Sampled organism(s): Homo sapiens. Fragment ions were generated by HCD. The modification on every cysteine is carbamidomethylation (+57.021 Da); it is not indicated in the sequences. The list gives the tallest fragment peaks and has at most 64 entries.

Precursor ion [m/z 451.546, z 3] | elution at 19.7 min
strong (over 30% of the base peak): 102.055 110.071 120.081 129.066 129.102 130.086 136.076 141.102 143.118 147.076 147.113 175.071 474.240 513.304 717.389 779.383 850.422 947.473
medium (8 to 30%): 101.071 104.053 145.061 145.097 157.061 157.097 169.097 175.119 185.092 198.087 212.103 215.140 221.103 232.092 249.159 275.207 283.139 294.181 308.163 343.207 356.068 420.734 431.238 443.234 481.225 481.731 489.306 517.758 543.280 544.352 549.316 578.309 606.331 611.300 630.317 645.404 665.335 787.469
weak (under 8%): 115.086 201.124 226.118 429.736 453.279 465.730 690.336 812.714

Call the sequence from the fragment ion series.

The precursor ion at m/z 451.546 carries charge 3+, so its neutral mass is 1351.616 Da.

y ions: C-terminus first, starting mass water plus a proton (19.018):
y1 147.113: +128.095 = K
y2 294.181: +147.068 = F
y3 431.238: +137.057 = H
y4 578.309: +147.071 = F
y5 665.335: +87.026 = S
y6 779.383: +114.048 = N
y7 850.422: +71.039 = A
y8 947.473: +97.051 = P
From: last y ion; to: whole peptide (MH+); difference: 405.15 = an open gap

These steps get as far as (405.15 Da)PANSFHFK, leaving the gaps open.

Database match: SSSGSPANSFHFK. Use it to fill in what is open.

- SSSGS: calculated 405.150, observed 405.15
Calculated mass 1351.616 Da; observed 1351.616 Da.

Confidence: high
Peak annotations:
- y8^2+, 474.240
- y1-18, 129.102
- a2, 147.076
- y1, 147.113
- b2, 175.071
- PA-28 internal, 141.102
- immonium H, 110.071
- y1-17, 130.086
- immonium F, 120.081
- y7, 850.422
- y6, 779.383
- y8, 947.473
- y5, 665.335
- SG internal, 145.061
- y3, 431.238
- y2, 294.181
- SP-28 internal, 157.097
- SSG internal, 232.092
- y9^2+, 517.758
- PA internal, 169.097
- y4, 578.309
- b2-18, 157.061
- PAN internal, 283.139
- SP internal, 185.092
- y8-17^2+, 465.730